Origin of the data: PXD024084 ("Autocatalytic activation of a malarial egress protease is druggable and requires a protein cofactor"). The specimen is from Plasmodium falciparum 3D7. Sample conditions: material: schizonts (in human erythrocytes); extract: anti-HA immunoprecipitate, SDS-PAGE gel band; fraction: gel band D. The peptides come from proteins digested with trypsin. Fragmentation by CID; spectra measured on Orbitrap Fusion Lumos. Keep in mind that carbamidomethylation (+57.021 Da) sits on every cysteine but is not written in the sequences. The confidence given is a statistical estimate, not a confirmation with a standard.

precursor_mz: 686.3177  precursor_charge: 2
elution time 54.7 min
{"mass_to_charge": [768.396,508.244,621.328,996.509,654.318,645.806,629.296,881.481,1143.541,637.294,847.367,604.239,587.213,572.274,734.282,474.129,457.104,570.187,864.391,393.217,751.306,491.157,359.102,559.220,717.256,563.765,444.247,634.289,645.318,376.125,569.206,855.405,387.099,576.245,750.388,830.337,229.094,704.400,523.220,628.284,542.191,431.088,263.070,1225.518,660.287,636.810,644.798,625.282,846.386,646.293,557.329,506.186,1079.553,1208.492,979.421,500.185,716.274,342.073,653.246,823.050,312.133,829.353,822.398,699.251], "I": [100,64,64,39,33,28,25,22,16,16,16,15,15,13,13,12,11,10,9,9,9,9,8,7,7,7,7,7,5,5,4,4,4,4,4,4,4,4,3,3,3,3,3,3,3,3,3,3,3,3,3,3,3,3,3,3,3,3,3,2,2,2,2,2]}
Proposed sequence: NNM(ox)DLFIDM(ox)VK, secure
Modified residues: oxidation on M3 and oxidation on M9
Molecular formula: C58H94N14O20S2
Theoretical neutral mass: 1370.6210 Da
Precursor mass error: -0.1 ppm
Intensity explained: 77%
Cleavages seen: 9 of 10
Source protein: Serine-repeat antigen protein 6 (SERA6, Q9TY96)
Residues whose order the peaks leave open: M9-V10
Fragment assignments:
229.094  b2
263.070  internal M(ox)D
359.102  b3-NH3
376.125  b3
393.217  y3
444.247  y4-CH4SO
474.129  b4-NH3
491.157  b4
508.244  y4
523.220  internal M(ox)DLF
557.329  y5-CH4SO
563.765  y9-NH3²⁺
572.274  y9²⁺
576.245  a5
587.213  b5-NH3
604.239  b5
621.328  y5
629.296  y10²⁺
654.318  precursor-CH4SO²⁺
704.400  y6-CH4SO
734.282  b6-NH3
750.388  y6-H2O
751.306  b6
768.396  y6
846.386  b7-H2O
847.367  b7-NH3
864.391  b7
881.481  y7
979.421  b8
996.509  y8
1143.541  y9
1208.492  b10-NH3
1225.518  b10